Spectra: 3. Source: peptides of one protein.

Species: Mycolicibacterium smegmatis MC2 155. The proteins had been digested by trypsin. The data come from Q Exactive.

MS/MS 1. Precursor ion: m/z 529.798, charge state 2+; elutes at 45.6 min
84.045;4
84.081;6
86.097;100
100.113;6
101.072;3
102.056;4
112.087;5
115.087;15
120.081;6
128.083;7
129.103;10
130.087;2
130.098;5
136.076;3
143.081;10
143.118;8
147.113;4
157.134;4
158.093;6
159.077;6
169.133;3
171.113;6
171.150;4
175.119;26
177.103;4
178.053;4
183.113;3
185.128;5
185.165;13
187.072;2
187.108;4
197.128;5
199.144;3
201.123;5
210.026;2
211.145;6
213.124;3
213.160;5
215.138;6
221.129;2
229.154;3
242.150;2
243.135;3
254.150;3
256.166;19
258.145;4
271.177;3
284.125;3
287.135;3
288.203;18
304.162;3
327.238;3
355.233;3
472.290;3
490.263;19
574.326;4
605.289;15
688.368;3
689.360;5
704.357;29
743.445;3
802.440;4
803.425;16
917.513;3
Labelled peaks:
175.119 → y1
304.162 → y2
490.263 → y4
605.289 → y5
704.357 → y6
803.425 → y7
143.081 → b2
256.166 → b3
355.233 → b4
158.093 → y1-17
287.135 → y2-17
115.087 → a2
327.238 → a4
157.134 → internal-AL-28
171.150 → internal-VV-28
185.128 → internal-AL
185.165 → internal-LV-28
187.108 → internal-SV
199.144 → internal-VV
213.160 → internal-LV
84.045 → imm E-18
86.097 → imm L/I
102.056 → imm E
112.087 → imm R-17
Best match: AALVVDSVER
Posterior probability: 0.99

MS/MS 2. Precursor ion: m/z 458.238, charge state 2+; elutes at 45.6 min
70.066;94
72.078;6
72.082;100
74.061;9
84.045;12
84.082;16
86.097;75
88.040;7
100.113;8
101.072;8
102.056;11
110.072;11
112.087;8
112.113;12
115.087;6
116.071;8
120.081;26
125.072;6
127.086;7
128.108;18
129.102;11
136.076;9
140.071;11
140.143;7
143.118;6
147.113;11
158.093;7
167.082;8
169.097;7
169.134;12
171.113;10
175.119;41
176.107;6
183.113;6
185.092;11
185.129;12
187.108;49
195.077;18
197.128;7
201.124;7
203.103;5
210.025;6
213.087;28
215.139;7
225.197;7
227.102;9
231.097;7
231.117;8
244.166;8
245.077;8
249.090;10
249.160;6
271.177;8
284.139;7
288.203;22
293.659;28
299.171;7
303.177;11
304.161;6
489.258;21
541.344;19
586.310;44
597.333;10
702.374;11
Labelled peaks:
175.119 → y1
303.177 → y2
489.258 → y3
586.310 → y4
293.659 → y4^2+
231.097 → b2
158.093 → y1-17
213.087 → b2-18
102.056 → a1
203.103 → a2
70.066 → imm P
72.082 → imm V
74.061 → imm T
84.045 → imm E-18
101.072 → imm Q
112.087 → imm R-17
Best match: ETVPWQR
Posterior probability: 0.99

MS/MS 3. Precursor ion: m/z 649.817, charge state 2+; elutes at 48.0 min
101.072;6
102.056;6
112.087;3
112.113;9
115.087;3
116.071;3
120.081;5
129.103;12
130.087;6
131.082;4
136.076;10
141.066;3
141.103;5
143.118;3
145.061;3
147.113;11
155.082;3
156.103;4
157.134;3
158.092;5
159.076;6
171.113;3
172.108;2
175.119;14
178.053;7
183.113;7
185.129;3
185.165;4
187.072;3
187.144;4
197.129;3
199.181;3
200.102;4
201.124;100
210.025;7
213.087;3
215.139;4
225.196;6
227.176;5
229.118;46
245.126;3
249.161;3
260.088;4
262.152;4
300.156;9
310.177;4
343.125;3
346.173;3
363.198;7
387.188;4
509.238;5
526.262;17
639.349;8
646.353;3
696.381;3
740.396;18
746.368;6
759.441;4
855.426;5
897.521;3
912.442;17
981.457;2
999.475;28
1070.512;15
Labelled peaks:
175.119 → y1
262.152 → y2
363.198 → y3
526.262 → y4
639.349 → y5
740.396 → y6
855.426 → y7
912.442 → y8
999.475 → y9
1070.512 → y10
229.118 → b2
300.156 → b3
387.188 → b4
158.092 → y1-17
245.126 → y2-17
346.173 → y3-17
509.238 → y4-17
981.457 → y9-18
201.124 → a2
131.082 → internal-AS-28
141.066 → internal-AS-18
145.061 → internal-SG
157.134 → internal-LA-28
159.076 → internal-AS
185.129 → internal-LA
187.144 → internal-TI-28
197.129 → internal-TI-18
215.139 → internal-TI
260.088 → internal-SGD
112.087 → imm R-17
136.076 → imm Y
Best match: DLASGDTIYTSR
Posterior probability: 0.99

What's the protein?
Polyketide synthase (pks, Q3L885).